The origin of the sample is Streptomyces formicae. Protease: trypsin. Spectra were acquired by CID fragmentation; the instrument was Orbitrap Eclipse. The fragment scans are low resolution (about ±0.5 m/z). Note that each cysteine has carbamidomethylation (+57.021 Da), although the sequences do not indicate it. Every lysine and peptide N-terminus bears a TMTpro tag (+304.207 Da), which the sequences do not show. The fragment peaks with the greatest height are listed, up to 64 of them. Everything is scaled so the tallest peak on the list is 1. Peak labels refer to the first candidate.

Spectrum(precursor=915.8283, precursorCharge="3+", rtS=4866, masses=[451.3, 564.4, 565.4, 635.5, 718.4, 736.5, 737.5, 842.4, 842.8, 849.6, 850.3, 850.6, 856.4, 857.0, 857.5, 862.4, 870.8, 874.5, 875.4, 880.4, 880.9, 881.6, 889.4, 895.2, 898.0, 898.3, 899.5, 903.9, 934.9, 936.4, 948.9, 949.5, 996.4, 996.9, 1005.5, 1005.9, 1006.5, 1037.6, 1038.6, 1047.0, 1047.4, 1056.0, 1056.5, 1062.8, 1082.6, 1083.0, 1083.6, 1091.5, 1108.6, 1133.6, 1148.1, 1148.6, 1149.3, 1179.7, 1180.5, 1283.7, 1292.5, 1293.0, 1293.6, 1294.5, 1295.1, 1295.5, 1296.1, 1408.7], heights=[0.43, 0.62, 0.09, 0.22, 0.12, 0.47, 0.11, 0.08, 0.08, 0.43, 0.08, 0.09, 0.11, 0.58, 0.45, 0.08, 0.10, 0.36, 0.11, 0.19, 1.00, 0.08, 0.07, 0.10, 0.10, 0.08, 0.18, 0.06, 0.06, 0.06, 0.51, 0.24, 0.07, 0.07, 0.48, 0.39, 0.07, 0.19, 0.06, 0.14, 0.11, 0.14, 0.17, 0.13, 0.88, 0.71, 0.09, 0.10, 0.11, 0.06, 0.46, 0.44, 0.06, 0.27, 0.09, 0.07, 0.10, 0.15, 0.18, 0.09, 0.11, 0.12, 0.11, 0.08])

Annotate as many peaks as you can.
[(451.3, "y1"), (564.4, "y2"), (635.5, "y3"), (736.5, "y4"), (849.6, "y5"), (1062.8, "y8"), (1133.6, "y9"), (936.4, "y16²⁺"), (718.4, "b4"), (874.5, "b6"), (1037.6, "b7"), (1108.6, "b8"), (1179.7, "b9"), (1293.6, "b10"), (1408.7, "b11"), (842.4, "b14²⁺"), (870.8, "b15²⁺"), (899.5, "b16²⁺"), (948.9, "b17²⁺"), (1005.5, "b18²⁺"), (1056.0, "b19²⁺"), (1091.5, "b20²⁺"), (1148.1, "b21²⁺"), (856.4, "b6-H2O"), (857.5, "b6-NH3"), (996.4, "b18-H2O²⁺"), (1082.6, "b20-H2O²⁺"), (565.4, "y2+i"), (737.5, "y4+i"), (875.4, "b6+i"), (1038.6, "b7+i"), (1180.5, "b9+i"), (1294.5, "b10+i")]

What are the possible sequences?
{"DGIQGVYAANDGM[+15.9949]AGGVITALK": 0.99}

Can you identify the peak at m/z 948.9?
mz=948.9; ion=b17²⁺; description=the first 17 residues (DGIQGVYAANDGMAGGV), charge 2+